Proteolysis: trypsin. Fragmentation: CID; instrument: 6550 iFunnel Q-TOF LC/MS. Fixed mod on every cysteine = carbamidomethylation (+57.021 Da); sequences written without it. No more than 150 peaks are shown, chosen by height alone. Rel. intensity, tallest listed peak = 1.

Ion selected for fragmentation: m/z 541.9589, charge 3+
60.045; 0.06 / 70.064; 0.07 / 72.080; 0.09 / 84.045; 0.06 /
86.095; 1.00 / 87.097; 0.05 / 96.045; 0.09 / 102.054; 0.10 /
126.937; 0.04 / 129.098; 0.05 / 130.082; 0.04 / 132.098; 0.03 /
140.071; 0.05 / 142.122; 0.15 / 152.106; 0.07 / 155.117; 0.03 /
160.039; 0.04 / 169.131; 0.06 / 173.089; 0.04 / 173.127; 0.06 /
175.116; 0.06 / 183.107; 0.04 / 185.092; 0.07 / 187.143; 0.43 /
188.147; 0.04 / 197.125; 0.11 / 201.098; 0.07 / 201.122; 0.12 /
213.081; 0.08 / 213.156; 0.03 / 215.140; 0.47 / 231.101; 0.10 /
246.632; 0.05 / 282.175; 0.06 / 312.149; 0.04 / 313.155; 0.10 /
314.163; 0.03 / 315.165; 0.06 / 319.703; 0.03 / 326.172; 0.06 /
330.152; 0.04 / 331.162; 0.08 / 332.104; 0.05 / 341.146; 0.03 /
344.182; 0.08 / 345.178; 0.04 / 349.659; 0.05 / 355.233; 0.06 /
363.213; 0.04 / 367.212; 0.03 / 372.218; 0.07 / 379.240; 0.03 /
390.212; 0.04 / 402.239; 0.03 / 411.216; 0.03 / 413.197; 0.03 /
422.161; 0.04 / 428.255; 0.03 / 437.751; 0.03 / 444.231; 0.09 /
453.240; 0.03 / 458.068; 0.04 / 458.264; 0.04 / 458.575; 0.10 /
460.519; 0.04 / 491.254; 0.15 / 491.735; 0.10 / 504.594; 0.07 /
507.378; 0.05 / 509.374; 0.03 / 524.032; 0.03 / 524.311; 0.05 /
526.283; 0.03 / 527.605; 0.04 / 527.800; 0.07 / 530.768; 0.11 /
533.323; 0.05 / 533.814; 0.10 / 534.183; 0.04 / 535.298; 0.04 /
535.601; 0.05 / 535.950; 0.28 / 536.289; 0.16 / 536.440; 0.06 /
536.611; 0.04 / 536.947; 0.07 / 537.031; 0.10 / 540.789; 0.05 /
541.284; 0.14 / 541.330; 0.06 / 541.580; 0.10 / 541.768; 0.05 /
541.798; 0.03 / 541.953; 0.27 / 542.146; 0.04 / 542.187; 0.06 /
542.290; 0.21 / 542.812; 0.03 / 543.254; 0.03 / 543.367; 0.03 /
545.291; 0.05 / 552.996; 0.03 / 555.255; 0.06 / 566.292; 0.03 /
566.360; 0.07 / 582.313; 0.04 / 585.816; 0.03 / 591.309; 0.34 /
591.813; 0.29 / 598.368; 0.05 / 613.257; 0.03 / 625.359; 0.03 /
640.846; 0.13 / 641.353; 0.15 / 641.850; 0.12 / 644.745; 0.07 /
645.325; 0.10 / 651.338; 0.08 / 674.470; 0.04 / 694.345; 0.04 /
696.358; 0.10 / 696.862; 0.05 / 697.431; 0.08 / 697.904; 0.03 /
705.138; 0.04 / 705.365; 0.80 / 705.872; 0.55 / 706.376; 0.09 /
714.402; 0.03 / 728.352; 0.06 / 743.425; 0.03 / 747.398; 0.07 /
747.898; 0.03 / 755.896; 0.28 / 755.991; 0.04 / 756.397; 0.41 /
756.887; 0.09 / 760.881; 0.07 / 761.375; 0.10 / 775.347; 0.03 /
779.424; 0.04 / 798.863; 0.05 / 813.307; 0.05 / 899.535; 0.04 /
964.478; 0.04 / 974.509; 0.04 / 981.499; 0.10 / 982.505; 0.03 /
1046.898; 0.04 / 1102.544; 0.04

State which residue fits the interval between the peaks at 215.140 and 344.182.
That is a gap of 129.042, so it matches glutamate (E) (residue mass 129.043).

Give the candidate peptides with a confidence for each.
LTEVTVSDKLESFR
Estimated confidence: high, 99%

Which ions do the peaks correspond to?
S immonium 60.045
V immonium 72.080
E-H2O immonium 84.045
L/I immonium 86.095
L/I immonium isotope 87.097
E immonium 102.054
int(VT-CO) 173.127
y1 175.116
a2 187.143
a2 isotope 188.147
b2-H2O 197.125
int(VT) 201.122
b2 215.140
y5++ 326.172
int(SDK) 331.162
b3 344.182
int(KLES) 458.264
y8++ 491.254
b5-H2O 526.283
b10-NH3++ 535.298
precursor-H2O+++ 535.950
precursor-H2O+++ isotope 536.289
precursor+++ 541.953
precursor+++ isotope 542.290
y10-H2O++ 582.313
y10++ 591.309
y10++ isotope 591.813
b6-H2O 625.359
y11++ 640.846
y11++ isotope 641.353
y11++ 2nd isotope 641.850
y5 651.338
y12-H2O++ 696.358
y12-H2O++ isotope 696.862
y12++ 705.365
y12++ isotope 705.872
y12++ 2nd isotope 706.376
y13++ 755.896
y13++ isotope 756.397
y8-NH3 964.478
y8 981.499
y8 isotope 982.505

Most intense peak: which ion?
At m/z 86.095 the ion is L/I immonium, which denotes the immonium ion of leucine or isoleucine.

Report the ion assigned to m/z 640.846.
You are looking at y11++ at m/z 640.846, which corresponds to the last 11 residues (VTVSDKLESFR), charge 2+.